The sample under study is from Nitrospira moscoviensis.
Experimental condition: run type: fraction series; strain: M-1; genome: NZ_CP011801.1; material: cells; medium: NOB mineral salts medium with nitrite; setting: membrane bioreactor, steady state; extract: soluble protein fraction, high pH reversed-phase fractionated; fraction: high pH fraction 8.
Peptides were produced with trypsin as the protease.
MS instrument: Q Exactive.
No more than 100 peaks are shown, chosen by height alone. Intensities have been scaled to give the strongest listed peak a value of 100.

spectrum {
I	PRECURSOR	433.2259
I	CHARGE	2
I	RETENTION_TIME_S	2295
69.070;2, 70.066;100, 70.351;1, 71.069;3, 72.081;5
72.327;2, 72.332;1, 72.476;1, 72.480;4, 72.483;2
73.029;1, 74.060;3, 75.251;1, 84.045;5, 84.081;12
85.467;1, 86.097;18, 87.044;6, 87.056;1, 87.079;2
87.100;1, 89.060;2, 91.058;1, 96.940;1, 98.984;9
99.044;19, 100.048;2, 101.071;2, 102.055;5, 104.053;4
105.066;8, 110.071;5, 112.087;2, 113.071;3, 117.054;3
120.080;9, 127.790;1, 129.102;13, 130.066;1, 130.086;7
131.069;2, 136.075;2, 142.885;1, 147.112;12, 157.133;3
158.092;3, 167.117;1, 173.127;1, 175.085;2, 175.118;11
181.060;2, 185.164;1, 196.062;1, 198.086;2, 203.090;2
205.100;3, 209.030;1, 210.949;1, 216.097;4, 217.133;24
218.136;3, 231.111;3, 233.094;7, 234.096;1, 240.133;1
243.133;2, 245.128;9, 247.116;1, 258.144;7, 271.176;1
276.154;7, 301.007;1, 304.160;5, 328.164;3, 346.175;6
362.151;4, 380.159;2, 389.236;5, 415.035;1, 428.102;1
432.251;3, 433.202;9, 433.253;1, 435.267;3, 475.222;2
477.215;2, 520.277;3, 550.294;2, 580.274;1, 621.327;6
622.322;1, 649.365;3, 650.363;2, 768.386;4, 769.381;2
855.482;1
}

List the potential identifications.
PFTMLEK, very high

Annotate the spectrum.
70.066 (imm. P) | 217.133 (a2) | 86.097 (imm. L/I) | 129.102 (y1-H2O) | 147.112 (y1) | 84.081 (imm. K-NH3) | 245.128 (b2) | 120.080 (imm. F) | 130.086 (y1-NH3) | 258.144 (y2-H2O) | 233.094 (internal TM) | 276.154 (y2) | 621.327 (y5) | 346.175 (b3) | 389.236 (y3) | 102.055 (imm. E) | 84.045 (imm. E-H2O) | 104.053 (imm. M) | 768.386 (y6) | 71.069 (imm. P+i) | 74.060 (imm. T) | 520.277 (y4) | 328.164 (b3-H2O) | 218.136 (a2+i) | 205.100 (internal TM-CO) | 243.133 (internal LE) | 477.215 (b4) | 475.222 (internal TMLE) | 234.096 (internal TM+i)